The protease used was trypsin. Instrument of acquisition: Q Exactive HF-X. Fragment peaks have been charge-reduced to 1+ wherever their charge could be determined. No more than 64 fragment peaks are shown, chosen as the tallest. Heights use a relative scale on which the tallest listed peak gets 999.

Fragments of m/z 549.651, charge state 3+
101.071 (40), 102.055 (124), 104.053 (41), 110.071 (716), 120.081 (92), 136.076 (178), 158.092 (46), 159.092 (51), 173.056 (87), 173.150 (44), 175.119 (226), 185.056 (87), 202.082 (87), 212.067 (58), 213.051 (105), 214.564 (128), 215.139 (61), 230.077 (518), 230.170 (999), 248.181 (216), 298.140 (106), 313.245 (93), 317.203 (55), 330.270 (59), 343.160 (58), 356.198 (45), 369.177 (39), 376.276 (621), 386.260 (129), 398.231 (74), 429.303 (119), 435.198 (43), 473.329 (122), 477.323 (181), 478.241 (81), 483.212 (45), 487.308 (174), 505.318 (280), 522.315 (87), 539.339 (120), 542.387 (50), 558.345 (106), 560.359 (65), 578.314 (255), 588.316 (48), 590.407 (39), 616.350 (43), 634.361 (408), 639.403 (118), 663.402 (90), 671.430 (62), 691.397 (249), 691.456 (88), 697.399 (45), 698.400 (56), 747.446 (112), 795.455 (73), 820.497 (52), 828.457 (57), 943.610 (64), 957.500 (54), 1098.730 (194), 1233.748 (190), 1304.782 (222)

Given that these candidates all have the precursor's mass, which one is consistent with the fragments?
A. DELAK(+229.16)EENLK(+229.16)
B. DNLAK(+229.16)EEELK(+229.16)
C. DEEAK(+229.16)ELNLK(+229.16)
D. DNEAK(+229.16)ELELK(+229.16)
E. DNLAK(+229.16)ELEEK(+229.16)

E fits best.

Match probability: 0.99
Ions assigned: 376.276 is y1, 505.318 is y2, 634.361 is y3, 747.446 is y4, 1233.748 is y6, 1304.782 is y7, 230.077 is b2, 343.160 is b3, 487.308 is y2-H2O, 616.350 is y3-H2O, 212.067 is b2-H2O, 213.051 is b2-NH3, 202.082 is a2, 542.387 is int. LAK(+229.16), 558.345 is int. AK(+229.16)E, 671.430 is int. LAK(+229.16)E, 102.055 is immonium E, 230.170 is intact tag